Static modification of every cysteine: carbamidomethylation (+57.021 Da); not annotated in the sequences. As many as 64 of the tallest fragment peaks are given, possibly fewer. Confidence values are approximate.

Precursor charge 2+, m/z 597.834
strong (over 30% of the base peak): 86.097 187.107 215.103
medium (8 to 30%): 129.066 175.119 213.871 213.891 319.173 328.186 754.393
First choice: DVLLAQHVGSR
Posterior probability: 0.99
Theoretical neutral mass: 1193.6517 Da
Cleavages seen: 5 of 10
Order taken from the database: D1-V2, A5-V8, G9-S10
What each peak is:
mz,ion
86.097,imm(L/I)
175.119,y1
187.107,a2
215.103,b2
319.173,y3
328.186,b3
754.393,y7

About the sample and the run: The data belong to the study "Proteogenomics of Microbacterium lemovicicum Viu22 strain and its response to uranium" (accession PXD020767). Species of origin: Microbacterium sp. LEw-1055. The protein sample was treated with trypsin for digestion. Spectra were acquired on Q Exactive HF.